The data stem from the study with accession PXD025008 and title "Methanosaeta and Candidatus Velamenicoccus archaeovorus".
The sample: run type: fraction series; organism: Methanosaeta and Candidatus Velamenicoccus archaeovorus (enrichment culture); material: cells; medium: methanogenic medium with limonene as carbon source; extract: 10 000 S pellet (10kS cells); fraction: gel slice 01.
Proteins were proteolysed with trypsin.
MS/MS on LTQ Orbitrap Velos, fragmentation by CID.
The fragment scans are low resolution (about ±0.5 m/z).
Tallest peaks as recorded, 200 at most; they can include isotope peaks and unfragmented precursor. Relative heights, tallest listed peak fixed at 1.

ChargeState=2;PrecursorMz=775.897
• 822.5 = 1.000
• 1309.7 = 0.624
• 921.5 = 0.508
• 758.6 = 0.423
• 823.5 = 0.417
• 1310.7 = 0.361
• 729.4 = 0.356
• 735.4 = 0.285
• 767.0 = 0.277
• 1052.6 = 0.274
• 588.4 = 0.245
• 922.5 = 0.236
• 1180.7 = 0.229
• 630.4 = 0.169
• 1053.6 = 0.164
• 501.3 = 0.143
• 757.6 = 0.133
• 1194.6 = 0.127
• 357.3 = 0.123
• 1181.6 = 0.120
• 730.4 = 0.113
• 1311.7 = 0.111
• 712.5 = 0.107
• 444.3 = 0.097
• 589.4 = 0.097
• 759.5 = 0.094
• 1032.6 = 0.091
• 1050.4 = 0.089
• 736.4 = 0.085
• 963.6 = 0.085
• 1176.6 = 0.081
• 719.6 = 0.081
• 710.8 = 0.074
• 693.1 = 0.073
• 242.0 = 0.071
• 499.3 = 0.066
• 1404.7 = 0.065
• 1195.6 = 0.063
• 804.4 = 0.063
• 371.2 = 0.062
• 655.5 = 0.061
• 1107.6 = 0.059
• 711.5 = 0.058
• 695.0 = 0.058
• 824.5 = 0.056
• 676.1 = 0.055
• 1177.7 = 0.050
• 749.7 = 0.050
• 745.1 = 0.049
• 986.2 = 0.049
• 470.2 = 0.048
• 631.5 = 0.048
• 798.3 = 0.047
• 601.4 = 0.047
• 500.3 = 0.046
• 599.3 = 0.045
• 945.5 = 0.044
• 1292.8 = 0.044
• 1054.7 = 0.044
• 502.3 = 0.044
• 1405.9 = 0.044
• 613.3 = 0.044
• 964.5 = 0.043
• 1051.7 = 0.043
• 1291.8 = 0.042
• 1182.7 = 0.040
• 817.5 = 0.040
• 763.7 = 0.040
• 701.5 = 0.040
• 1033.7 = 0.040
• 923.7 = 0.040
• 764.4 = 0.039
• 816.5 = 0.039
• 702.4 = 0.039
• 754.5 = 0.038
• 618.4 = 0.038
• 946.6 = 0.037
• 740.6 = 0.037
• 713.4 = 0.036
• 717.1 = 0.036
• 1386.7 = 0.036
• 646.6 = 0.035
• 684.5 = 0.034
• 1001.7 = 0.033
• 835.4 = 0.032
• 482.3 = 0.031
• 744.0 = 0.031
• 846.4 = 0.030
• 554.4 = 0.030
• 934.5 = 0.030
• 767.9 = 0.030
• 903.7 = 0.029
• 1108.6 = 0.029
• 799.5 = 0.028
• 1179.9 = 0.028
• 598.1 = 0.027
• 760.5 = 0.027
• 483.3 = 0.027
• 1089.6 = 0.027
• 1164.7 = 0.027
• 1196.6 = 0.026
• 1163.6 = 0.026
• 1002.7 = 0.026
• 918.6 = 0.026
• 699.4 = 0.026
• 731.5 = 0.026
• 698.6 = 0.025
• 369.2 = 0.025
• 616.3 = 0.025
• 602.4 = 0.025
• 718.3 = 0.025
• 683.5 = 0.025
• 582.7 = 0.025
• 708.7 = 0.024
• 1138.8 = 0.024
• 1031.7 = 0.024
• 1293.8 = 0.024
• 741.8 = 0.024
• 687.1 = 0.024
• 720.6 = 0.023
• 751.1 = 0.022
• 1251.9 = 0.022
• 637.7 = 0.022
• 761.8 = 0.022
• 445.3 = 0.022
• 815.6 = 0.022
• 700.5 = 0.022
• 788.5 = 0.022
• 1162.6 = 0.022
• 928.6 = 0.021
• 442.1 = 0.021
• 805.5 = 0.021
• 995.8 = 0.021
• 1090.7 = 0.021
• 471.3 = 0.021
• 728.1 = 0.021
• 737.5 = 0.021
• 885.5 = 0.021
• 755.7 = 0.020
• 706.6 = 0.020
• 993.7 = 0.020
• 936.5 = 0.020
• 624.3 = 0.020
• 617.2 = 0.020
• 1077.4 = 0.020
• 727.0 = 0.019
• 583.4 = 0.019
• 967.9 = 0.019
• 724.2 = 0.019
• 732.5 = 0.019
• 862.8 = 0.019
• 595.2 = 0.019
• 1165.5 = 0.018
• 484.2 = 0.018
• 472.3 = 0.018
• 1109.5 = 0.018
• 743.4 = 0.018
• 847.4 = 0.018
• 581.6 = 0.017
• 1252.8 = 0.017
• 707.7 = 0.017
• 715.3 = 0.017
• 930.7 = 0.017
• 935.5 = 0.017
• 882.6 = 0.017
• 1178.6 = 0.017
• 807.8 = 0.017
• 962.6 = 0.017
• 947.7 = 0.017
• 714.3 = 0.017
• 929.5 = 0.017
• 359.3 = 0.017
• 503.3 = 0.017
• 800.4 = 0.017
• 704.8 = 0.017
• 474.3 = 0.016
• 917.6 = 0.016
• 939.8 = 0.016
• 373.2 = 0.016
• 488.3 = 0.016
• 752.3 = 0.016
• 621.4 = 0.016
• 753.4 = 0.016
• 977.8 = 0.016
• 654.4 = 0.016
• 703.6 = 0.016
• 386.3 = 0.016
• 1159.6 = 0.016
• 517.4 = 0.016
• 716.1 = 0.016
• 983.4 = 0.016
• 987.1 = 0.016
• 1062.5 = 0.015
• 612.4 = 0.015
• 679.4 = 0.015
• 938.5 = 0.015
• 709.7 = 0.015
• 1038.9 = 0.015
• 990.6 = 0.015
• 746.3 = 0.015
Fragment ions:
y3 +PLK 357.3
y4 +S 444.3
y5 +G 501.3
y6 +S 588.4
y7 +F 735.4
y8 +S 822.5
y9 +V 921.5
y10 +M 1052.6
y11 +Q 1180.7
y12 +E 1309.7
y13++ +Q 719.6
b3 +LQE 371.2
b4 +Q 499.3
b5 +M 630.4
b6 +V 729.4
b7 +S 816.5
b8 +F 963.6
b9 +S 1050.4
b10 +G 1107.6
b11 +S 1194.6
b13 +PL 1404.7
y11-H2O 1162.6
y11-NH3 1163.6
b4-NH3 482.3
b5-NH3 613.3
b6-NH3 712.5
b8-H2O 945.5
b9-H2O 1032.6
b10-H2O 1089.6
b11-H2O 1176.6
b13-H2O 1386.7
a6 701.5
p-H2O++ 767.0
y4 isotope 445.3
y5 isotope 502.3
y6 isotope 589.4
b5 isotope 631.5
b6-NH3 isotope 713.4
b6 isotope 730.4
y7 isotope 736.4
y8 isotope 823.5
y9 isotope 922.5
b8 isotope 964.5
b9-H2O isotope 1033.7
y10 isotope 1053.6
b10-H2O isotope 1090.7
b10 isotope 1108.6
b11-H2O isotope 1177.7
y11 isotope 1181.6
b11 isotope 1195.6
y12 isotope 1310.7
b13 isotope 1405.9
Sequence: LQEQMVSFSGSPLK
Est. probability: 99%
Calculated monoisotopic mass: 1549.7810 Da
Explained intensity: 62%
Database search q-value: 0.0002